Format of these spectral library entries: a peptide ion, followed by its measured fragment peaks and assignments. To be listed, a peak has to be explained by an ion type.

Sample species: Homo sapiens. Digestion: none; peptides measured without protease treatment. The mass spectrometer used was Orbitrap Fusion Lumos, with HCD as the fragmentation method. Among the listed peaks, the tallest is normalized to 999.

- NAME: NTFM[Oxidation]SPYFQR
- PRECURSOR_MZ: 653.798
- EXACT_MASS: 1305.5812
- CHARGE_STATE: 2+
#peak_mz,Int.,Annotation
120.081,331,Imm-F
136.076,112,Imm-Y
175.119,59,y1
188.104,221,a2
198.088,75,b2-H2O
216.098,229,b2
295.112,88,int(FM[Oxidation])
303.178,80,y2
345.157,57,b3-H2O
355.685,77,y5++
363.167,112,b3
450.245,110,y3
693.333,58,y5-NH3
710.363,734,y5
779.385,91,y6-H2O
797.395,999,y6
880.432,348,y7-CH4SO
926.420,105,y7-H2O
944.429,502,y7
1027.498,289,y8-CH4SO
1091.500,321,y8
Est. probability: 99%

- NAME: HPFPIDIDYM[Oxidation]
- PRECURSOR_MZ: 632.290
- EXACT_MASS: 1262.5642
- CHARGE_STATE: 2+
#peak_mz,Int.,Annotation
110.071,60,Imm-H
120.081,89,Imm-F
136.076,518,Imm-Y
166.053,999,y1
229.118,48,int(ID)
235.119,209,b2
265.118,147,y2-CH4SO
326.171,86,int(PID)
329.116,478,y2
344.145,50,int(DID)
364.177,406,b3-H2O
382.187,120,b3
426.134,45,y3-H2O
444.143,59,y3
473.239,53,int(FPID)
554.281,111,int(PIDID)
570.293,66,int(PFPID)
592.326,60,b5
689.340,183,b6-H2O
707.352,203,b6
792.442,58,a7
802.423,46,b7-H2O
820.438,97,b7
917.450,463,b8-H2O
935.462,402,b8
1070.533,109,a9
1080.514,106,b9-H2O
1098.526,184,b9
Est. probability: 99%

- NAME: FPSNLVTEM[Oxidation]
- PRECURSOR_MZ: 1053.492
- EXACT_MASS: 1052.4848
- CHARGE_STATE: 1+
#peak_mz,Int.,Annotation
120.080,90,Imm-F
166.053,198,y1
217.133,222,a2
245.128,149,b2
277.086,149,y2-H2O
281.124,228,int(PSN-H2O)
295.095,81,y2
299.135,634,int(PSN)
315.166,152,int(SNL)
327.202,93,int(NLV)
332.159,75,b3
396.144,176,y3
412.219,999,int(PSNL)
414.235,71,int(SNLV)
428.195,137,b4-H2O
429.177,204,b4-NH3
446.203,393,b4
477.198,64,y4-H2O
495.212,93,y4
511.288,533,int(PSNLV)
531.293,928,a5
541.277,90,b5-H2O
542.261,233,b5-NH3
559.287,704,b5
630.361,396,a6
640.347,81,b6-H2O
641.330,231,b6-NH3
658.356,369,b6
741.393,160,b7-H2O
759.405,76,b7
888.446,102,b8
989.490,153,precursor-CH4SO
Est. probability: 99%

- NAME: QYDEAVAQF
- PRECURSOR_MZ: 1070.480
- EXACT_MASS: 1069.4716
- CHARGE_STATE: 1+
#peak_mz,Int.,Annotation
136.076,81,Imm-Y
264.134,267,a2
276.134,159,y2-H2O
282.145,60,int(EAV-H2O)
292.129,226,b2
294.144,74,y2
298.103,82,int(DEA-H2O)
299.171,168,int(VAQ)
300.155,76,int(EAV)
316.114,999,int(DEA)
390.129,603,int(YDE-H2O)
407.156,282,b3
408.140,245,int(YDE)
415.183,244,int(DEAV)
479.177,392,int(YDEA)
518.188,458,b4-H2O
519.172,656,b4-NH3
536.199,211,b4
579.241,113,a5
589.226,623,b5-H2O
590.208,548,b5-NH3
607.236,467,b5
688.294,233,b6-H2O
689.278,99,b6-NH3
706.305,143,b6
759.330,129,b7-H2O
777.342,71,b7
887.391,65,b8-H2O
1052.467,86,precursor-H2O
Est. probability: 99%

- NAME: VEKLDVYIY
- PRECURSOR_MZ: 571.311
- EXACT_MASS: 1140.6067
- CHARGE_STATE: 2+
#peak_mz,Int.,Annotation
136.076,999,Imm-Y
182.081,382,y1
201.123,312,a2
229.118,284,b2
277.155,376,y2-H2O
295.165,145,y2
357.213,121,b3
458.232,101,y3
585.324,236,b5
684.393,250,b6
Est. probability: 99%

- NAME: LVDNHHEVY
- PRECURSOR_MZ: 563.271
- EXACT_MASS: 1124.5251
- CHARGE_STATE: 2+
#peak_mz,Int.,Annotation
110.071,478,Imm-H
136.076,189,Imm-Y
182.081,225,y1
185.165,999,a2
213.159,284,b2
267.109,72,int(HE)
281.150,156,y2
328.187,72,b3
367.136,78,int(DNH)
423.198,747,b7++
457.195,95,y7++
472.732,288,b8++
504.197,151,int(DNHH)
506.727,123,y8++
547.251,183,y4
684.315,84,y5
688.355,66,a6
716.347,167,b6
798.356,125,y6
845.390,427,b7
913.379,654,y7
944.464,77,b8
1012.450,184,y8
Est. probability: 99%